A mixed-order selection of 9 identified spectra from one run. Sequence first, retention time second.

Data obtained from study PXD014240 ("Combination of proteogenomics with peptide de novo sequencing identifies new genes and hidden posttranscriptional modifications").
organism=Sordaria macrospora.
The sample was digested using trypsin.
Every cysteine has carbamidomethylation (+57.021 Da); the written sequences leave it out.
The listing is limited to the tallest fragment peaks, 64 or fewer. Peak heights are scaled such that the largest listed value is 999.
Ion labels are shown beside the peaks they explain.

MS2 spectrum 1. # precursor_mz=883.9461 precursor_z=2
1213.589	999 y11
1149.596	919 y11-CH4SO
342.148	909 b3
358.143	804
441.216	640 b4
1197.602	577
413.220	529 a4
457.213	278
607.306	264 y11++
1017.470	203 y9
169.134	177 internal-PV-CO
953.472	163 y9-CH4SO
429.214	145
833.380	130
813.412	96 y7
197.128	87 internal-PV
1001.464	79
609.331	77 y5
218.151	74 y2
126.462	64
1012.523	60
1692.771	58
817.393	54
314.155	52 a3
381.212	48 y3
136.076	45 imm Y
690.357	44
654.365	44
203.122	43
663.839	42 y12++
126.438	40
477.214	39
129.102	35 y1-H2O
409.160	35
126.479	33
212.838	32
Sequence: [Gln->pyro-Glu]-QVMVIPVGM[Oxidation]GFLDYAK (0.99)
RT (min): 114.4

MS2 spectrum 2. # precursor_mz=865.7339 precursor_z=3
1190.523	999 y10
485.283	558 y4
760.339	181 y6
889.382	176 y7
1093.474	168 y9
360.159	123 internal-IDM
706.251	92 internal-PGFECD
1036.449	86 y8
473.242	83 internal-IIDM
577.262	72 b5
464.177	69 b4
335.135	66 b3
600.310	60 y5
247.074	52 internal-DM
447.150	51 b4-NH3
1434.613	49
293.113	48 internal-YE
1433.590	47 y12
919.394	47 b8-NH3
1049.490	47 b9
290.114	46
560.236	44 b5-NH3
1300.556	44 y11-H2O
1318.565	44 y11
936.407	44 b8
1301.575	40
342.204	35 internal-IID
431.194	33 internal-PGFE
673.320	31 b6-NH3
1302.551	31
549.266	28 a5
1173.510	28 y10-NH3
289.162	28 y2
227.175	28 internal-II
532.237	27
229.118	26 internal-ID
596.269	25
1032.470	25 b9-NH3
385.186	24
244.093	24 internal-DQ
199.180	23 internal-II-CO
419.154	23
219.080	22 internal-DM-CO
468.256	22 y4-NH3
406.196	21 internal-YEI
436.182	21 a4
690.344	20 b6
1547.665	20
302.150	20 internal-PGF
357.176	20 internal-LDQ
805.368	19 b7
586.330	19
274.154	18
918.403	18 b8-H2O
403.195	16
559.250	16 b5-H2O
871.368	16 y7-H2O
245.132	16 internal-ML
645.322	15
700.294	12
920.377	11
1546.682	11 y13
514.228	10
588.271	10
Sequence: GNYEIIDMLLDQPGFECDPVNR (0.99)
RT (min): 102.9

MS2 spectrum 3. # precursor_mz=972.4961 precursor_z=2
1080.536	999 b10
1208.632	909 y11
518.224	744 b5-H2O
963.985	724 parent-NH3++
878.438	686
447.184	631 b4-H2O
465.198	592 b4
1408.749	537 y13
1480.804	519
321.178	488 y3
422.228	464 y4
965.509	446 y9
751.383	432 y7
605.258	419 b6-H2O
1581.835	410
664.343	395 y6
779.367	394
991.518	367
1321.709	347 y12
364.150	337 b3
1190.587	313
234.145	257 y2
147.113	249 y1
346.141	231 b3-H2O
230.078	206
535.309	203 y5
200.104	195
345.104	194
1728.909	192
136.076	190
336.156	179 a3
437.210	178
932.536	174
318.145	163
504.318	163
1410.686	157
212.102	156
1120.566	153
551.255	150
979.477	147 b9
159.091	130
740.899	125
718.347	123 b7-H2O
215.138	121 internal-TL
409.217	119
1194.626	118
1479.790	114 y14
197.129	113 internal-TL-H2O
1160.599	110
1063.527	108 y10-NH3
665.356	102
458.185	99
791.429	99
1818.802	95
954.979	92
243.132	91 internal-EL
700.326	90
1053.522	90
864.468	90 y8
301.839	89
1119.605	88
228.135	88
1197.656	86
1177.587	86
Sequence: [Acetyl]-SSFTASLKDTLSELTSSK (0.99)
RT (min): 90.1

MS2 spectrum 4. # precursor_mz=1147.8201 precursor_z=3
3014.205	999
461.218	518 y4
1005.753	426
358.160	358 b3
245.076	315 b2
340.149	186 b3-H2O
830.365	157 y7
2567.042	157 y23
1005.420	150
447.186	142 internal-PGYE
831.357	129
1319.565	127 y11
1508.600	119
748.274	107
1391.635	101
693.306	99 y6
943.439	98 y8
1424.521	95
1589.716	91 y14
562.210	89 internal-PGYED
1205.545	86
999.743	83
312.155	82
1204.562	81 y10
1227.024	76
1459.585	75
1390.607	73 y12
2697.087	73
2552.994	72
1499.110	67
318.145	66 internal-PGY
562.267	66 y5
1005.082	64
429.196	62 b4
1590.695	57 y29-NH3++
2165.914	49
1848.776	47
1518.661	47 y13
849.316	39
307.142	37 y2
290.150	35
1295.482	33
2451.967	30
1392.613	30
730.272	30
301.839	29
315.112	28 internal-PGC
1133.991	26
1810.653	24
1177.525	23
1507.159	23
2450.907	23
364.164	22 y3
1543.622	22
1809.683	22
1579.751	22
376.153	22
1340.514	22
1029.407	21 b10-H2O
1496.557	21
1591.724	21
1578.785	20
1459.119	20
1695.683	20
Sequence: EDLAPGYEDGETSTEEEAQADNFIHMTPGCK (0.99)
RT (min): 62.6

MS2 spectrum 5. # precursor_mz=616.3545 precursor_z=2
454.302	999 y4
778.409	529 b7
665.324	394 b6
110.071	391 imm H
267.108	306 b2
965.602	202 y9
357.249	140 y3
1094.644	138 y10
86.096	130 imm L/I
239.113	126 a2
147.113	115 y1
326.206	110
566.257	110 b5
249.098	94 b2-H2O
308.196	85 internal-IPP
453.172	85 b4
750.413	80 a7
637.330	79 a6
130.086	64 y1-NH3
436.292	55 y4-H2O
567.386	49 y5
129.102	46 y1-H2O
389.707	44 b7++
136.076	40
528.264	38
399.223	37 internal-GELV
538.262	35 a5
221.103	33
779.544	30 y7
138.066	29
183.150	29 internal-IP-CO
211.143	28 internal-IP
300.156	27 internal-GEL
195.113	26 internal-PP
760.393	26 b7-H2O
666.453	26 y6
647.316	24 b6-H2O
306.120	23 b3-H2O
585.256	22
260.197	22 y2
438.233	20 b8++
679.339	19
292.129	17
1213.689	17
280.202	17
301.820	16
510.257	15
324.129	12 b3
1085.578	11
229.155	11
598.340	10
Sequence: HEGELVIPPIK (0.99)
RT (min): 43.5

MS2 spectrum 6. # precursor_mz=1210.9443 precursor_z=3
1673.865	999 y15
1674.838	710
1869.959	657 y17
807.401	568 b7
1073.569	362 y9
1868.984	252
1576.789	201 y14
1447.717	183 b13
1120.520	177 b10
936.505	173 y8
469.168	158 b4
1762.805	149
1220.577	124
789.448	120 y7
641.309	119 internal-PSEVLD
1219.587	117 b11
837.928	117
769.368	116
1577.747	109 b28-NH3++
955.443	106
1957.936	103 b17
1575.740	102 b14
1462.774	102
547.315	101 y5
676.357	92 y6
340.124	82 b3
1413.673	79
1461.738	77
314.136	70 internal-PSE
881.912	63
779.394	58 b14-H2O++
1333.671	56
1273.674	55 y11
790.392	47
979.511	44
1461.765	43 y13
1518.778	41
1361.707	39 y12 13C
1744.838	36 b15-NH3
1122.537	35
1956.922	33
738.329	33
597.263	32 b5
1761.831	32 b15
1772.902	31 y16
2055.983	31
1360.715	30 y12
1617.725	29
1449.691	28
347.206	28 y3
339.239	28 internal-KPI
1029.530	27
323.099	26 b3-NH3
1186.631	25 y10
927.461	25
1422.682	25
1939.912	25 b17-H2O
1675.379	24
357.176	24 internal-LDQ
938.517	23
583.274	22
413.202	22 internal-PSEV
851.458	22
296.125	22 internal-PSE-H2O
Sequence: [Gln->pyro-Glu]-QNNEKPIPSEVLDQWPVPDTSSIHFIESLTAR (0.99)
RT (min): 101.4

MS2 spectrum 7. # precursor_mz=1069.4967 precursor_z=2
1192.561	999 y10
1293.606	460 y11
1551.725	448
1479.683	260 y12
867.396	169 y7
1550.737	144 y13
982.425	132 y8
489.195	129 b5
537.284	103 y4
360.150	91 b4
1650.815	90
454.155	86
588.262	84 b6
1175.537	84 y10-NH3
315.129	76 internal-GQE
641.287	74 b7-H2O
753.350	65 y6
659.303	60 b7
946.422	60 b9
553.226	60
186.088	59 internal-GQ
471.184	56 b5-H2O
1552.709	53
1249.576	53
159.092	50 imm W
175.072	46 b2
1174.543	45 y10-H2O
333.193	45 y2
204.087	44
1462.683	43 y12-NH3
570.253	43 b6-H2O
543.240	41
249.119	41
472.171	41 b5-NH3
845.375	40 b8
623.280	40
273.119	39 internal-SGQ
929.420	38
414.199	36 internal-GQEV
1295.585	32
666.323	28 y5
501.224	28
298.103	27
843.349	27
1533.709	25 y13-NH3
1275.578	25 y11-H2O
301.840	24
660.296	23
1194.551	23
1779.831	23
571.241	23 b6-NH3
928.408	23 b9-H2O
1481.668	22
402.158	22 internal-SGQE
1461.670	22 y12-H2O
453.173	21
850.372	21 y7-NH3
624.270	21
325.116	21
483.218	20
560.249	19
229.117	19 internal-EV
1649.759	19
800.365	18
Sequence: SSGQEVAWTPIDNSEGFWK (0.99)
RT (min): 73.3

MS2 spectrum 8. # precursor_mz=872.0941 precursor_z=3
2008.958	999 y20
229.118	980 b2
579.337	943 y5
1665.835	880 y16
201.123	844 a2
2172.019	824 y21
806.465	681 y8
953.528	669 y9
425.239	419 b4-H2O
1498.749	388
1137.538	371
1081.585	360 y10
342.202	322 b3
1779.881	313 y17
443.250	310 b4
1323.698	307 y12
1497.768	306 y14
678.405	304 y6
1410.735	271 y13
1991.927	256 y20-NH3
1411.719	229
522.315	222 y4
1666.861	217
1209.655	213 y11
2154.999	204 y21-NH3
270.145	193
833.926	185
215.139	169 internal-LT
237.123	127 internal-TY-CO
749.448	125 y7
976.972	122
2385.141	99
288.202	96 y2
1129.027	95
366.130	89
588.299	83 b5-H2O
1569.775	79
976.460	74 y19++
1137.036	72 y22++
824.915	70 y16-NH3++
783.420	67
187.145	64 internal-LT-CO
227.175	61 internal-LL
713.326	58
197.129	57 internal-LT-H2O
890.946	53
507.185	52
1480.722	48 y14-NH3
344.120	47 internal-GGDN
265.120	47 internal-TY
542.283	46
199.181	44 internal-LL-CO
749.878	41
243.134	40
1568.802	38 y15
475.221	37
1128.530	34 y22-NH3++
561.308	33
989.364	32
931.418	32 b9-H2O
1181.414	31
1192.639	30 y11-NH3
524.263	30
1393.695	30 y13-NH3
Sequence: DLLTYGGDNPASSNQQFGAVGPHLR (0.99)
RT (min): 62.5

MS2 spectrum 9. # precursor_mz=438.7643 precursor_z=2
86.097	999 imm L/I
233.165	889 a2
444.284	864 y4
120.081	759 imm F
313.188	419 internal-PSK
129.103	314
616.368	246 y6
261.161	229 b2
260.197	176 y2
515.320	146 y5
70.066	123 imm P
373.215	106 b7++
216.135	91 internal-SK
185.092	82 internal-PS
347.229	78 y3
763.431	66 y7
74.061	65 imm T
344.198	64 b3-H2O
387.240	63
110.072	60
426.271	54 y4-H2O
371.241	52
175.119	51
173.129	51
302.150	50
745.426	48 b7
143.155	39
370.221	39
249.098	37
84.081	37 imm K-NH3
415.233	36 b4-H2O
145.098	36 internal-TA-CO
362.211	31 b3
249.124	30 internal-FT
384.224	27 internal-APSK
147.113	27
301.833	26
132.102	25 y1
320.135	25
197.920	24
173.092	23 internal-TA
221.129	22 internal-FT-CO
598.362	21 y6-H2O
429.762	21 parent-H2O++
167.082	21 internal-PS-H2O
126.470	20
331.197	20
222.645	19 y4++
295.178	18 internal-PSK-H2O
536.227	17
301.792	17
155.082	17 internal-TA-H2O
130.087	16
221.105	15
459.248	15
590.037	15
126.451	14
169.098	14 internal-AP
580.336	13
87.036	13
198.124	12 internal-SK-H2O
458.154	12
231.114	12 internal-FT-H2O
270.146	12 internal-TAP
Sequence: LFTAPSKL (0.99)
RT (min): 39.5